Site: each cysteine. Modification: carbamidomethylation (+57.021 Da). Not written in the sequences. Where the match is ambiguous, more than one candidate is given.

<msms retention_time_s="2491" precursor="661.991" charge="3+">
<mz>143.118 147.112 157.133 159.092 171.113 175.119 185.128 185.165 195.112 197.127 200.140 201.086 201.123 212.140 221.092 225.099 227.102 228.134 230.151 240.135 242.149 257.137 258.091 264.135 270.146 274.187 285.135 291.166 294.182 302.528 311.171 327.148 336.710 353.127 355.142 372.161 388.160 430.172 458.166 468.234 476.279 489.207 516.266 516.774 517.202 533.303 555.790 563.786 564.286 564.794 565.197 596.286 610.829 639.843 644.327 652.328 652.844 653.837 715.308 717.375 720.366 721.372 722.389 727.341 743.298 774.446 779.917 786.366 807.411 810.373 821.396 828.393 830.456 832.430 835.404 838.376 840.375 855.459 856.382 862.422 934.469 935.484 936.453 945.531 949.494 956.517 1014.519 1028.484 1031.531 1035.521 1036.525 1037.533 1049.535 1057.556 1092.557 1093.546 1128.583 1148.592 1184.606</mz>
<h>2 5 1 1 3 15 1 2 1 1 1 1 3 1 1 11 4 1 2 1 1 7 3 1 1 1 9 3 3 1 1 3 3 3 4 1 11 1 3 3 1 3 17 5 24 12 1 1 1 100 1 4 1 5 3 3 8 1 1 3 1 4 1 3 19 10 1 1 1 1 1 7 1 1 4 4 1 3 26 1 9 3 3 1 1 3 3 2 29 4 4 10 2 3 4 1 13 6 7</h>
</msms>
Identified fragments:
y1 +R 175.119
y2 +V 274.187
y4 +TT 476.279
y5 +G 533.303
y7 +LQ 774.446
y8 +C 934.469
y9 +P 1031.531
y9²⁺ 516.266
y10 +P 1128.583
y10²⁺ 564.794
b4 517.202
b6 +PE 743.298
b7 +L 856.382
y10-H2O²⁺ 555.790
b7-H2O 838.376
a4 489.207
a6 715.308
int PP 195.112
int TV 201.123
int PE 227.102
int LQ 242.149
int PC 258.091
int PPC 355.142
int Q[Deamidated]YH 430.172
int PPCLQ 596.286
Peptide: SQ[Deamidated]YHPELPPCLQGTTVR
Estimated probability: 95%
Mods: deamidation on Q2
Intensity explained: 59%
Cleavages seen: 10 of 16
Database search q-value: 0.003
Order taken from the database: S1-H4, P5-E6, L11-Q12

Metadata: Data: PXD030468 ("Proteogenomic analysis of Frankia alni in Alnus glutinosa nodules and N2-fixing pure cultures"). The sample: organism: Frankia alni; strain: ACN14a. The digestion used trypsin. Spectra were acquired on Q Exactive HF.